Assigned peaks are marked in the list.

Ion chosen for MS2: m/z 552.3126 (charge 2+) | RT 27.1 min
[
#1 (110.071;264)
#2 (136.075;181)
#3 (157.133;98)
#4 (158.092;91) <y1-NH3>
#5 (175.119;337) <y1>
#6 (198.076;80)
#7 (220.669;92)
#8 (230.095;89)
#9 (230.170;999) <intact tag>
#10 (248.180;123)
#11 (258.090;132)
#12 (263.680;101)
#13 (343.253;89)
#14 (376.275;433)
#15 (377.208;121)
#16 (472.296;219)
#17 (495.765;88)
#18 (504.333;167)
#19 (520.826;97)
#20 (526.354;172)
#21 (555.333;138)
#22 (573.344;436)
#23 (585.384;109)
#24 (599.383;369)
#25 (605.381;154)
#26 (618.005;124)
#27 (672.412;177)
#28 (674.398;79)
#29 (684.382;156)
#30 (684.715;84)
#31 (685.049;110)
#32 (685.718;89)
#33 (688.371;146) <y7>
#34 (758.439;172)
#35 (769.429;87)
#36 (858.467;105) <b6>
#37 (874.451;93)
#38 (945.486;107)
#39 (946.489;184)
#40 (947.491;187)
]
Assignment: (tmt)-WGLSANAR (probable, 90%)
Calculated monoisotopic mass: 1102.6086 Da; Mass error: +1.8 ppm; Matched intensity: 24%; Bonds covered: 3 of 7; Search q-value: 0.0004; Neutral mass: 1102.611 Da

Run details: The sample was prepared from Oceanidesulfovibrio marinus. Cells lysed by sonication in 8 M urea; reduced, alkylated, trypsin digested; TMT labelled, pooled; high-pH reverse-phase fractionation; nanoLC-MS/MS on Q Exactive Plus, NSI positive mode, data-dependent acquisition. Recorded for this sample: run type: fraction series; strain: CS1; material: cells. Digestion enzyme: trypsin. Mass spectrometer: Q Exactive Plus. Fragmentation method: HCD.